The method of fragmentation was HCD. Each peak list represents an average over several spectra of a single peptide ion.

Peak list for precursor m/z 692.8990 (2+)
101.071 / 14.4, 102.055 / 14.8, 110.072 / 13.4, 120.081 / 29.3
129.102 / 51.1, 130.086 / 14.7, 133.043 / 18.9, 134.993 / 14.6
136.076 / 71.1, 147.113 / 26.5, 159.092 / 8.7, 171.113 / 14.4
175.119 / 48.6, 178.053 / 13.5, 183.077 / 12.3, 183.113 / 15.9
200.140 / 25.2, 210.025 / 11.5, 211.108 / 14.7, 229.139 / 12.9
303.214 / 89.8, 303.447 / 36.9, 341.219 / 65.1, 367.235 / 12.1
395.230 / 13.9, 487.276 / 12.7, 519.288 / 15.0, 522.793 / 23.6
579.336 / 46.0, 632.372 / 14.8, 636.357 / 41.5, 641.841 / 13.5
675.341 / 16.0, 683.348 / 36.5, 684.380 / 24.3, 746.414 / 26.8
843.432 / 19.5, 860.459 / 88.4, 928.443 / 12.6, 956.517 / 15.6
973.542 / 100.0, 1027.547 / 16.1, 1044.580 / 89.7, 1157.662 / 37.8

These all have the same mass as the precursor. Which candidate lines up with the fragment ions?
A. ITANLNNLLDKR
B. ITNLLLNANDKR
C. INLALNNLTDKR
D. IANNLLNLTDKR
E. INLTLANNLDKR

Answer: C

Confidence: 99%
Explained peaks:
ion	m/z
y1	175.119
a2	200.140
b2-NH3	211.108
y2	303.214
b3	341.219
b4-NH3	395.230
y8^2	487.276
y4	519.288
y9^2	522.793
y10^2	579.336
y5	632.372
y11^2	636.357
precursor-NH3^2	684.380
y6	746.414
y7-NH3	843.432
y7	860.459
y8-NH3	956.517
y8	973.542
y9-NH3	1027.547
y9	1044.580
y10	1157.662